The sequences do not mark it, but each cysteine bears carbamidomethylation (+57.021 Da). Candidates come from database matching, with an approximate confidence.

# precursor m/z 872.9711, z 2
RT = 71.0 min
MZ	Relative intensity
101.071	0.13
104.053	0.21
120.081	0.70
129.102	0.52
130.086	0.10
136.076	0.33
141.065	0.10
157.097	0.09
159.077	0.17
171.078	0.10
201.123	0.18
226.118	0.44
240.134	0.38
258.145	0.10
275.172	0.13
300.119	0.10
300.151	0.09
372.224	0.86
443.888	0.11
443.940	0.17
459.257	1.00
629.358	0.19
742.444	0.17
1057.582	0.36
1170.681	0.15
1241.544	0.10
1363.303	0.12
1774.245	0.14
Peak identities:
  101.071 immonium Q
  129.102 y(1)-H2O
  130.086 y(1)-NH3
  141.065 b(2)-H2O
  159.077 b(2)
  201.123 int(IS)
  226.118 int(PQ)
  240.134 b(3)-H2O
  258.145 b(3)
  275.172 y(2)
  372.224 y(3)
  459.257 y(4)
  629.358 y(6)
  742.444 y(7)
  1057.582 y(10)
  1170.681 y(11)
Candidate sequences:
  ASVSTEISDILGISPQK	near certain
Formula: C75H129N19O28
Monoisotopic mass: 1743.9254 Da
Share of listed intensity explained: 69%
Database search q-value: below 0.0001
Order not fixed by the main ion series: A1-S2, S4-E6, S8-I10, G12-I13, Q16-K17

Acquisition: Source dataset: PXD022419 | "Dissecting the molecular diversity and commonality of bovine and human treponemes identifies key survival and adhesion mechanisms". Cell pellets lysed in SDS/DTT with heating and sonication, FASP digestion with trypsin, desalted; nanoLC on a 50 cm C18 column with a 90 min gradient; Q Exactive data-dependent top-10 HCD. Sample conditions: material: cell pellet. Digestion enzyme: trypsin. Spectra from Q Exactive.